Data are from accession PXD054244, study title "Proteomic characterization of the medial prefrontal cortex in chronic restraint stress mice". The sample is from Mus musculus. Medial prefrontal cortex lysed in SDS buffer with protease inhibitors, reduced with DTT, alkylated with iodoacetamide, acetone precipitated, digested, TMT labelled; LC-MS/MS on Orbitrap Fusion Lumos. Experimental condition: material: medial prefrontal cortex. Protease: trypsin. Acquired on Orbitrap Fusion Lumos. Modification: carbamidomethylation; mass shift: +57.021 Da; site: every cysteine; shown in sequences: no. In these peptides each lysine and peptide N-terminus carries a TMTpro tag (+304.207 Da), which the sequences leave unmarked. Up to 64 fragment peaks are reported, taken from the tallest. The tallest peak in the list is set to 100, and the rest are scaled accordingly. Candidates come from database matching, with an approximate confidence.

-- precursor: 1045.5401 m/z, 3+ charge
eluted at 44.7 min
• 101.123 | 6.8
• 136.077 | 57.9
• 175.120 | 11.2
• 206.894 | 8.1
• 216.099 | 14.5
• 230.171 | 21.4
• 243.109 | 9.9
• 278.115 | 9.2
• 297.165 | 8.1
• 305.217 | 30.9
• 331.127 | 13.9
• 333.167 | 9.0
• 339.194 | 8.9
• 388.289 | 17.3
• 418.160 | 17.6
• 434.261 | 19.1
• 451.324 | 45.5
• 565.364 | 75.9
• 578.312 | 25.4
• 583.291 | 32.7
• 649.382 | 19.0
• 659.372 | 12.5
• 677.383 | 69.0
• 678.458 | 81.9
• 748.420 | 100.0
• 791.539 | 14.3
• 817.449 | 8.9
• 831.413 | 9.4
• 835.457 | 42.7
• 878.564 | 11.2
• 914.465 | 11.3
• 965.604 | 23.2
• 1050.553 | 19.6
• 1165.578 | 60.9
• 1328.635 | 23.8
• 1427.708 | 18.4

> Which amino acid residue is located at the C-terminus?
Lysine, written K.

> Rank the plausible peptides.
EGSVASTNDYVSQNYSYSSILNK
Chance of being right: 99%

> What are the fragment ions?
136.077 -> imm Y, 216.099 -> internal TN, 243.109 -> internal QN, 278.115 -> internal NY, 305.217 -> whole tag, 331.127 -> internal TND, 418.160 -> internal STND, 434.261 -> b1, 451.324 -> y1, 565.364 -> y2, 578.312 -> b3, 659.372 -> b4-H2O, 677.383 -> b4, 678.458 -> y3, 748.420 -> b5, 791.539 -> y4, 817.449 -> b6-H2O, 835.457 -> b6, 878.564 -> y5, 965.604 -> y6, 1050.553 -> b8, 1165.578 -> b9, 1328.635 -> b10, 1427.708 -> b11

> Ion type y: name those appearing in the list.
y1, y2, y3, y4, y5 and y6.

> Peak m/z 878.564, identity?
m/z 878.564 = y5; the last 5 residues (SILNK), charge 1+.

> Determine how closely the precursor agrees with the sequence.
Using the theoretical m/z of 1045.5306, one obtains an error of +9.1 ppm.

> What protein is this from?
Ubiquitin carboxyl-terminal hydrolase 47 (Usp47, Q8BY87), residues 160 to 182.